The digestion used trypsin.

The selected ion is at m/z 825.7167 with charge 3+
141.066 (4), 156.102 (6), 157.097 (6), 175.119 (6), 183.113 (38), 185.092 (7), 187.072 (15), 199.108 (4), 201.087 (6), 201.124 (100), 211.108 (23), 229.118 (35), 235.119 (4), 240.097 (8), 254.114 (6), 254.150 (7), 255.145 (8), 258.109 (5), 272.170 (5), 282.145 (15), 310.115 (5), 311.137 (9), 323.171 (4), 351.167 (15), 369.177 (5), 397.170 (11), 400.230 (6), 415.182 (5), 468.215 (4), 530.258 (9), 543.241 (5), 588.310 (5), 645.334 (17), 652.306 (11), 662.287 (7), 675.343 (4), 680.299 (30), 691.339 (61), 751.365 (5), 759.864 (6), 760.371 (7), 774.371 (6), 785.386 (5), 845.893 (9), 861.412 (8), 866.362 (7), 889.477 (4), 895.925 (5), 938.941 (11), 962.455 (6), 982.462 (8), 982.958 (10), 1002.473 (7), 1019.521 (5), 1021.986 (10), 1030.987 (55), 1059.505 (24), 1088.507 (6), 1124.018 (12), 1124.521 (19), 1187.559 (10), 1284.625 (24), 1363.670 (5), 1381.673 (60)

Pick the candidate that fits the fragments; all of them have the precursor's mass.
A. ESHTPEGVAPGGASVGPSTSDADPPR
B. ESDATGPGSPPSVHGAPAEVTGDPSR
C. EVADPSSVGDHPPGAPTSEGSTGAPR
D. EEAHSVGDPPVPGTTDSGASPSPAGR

EVADPSSVGDHPPGAPTSEGSTGAPR (C). Per candidate, the matched b and y ions number 3 for A, 1 for B, 24 for C and 2 for D.

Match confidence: 0.99
Fragment assignments: a2 = 201.124, y15++ = 691.339, y15 = 1381.673, y22++ = 1030.987, b2 = 229.118, y11 = 1059.505, y14 = 1284.625, b2-H2O = 211.108, y24++ isotope = 1124.521, y7 = 645.334, int. AD = 187.072, b3-H2O = 282.145, y24++ = 1124.018, y20++ = 938.941, b4-H2O = 397.170, y13 = 1187.559, y21++ isotope = 982.958, y22-H2O++ = 1021.986, y18++ = 845.893, y11++ = 530.258, y9 = 861.412, y2-NH3 = 255.145, y21++ = 982.462, int. PS = 185.092, y16++ isotope = 760.371, int. VG = 157.097, y4 = 400.230, y1 = 175.119, y8 = 774.371, y23++ = 1088.507, y10 = 962.455, y16++ = 759.864, b4 = 415.182, int. GDH = 310.115, y6 = 588.310, y15-H2O = 1363.670, int. PSSVGD = 543.241, y2 = 272.170, y16-NH3++ = 751.365, int. HP = 235.119, y7++ = 323.171, int. PT = 199.108